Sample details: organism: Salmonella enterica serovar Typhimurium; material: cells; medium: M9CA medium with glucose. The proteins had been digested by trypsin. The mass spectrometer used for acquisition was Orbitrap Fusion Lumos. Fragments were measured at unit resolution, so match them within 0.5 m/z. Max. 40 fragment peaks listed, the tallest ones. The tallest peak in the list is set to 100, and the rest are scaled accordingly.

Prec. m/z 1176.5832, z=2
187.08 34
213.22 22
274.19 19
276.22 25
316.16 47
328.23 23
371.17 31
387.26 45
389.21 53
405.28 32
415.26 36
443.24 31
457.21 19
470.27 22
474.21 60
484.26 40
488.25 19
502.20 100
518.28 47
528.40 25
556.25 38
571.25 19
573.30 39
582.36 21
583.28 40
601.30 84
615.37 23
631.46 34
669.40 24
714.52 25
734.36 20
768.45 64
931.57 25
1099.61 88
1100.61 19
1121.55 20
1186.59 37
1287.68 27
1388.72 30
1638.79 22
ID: GESDLVLSYTTSPAYHIIEEK, fair, 65% or GESDLVLSYTTSPAYHILEEK, speculative, 35%
Peaks accounted for under the best match:
ion	m/z
b2	187.08
b3	274.19
y2	276.22
b4-H2O	371.17
b4	389.21
y3	405.28
a5	474.21
b5-H2O	484.26
b5	502.20
y4	518.28
a6	573.30
b6-H2O	583.28
b6	601.30
y5	631.46
b7	714.52
y6	768.45
y7	931.57
y9	1099.61
y9+i	1100.61
y10	1186.59
y11	1287.68
y12	1388.72
y14	1638.79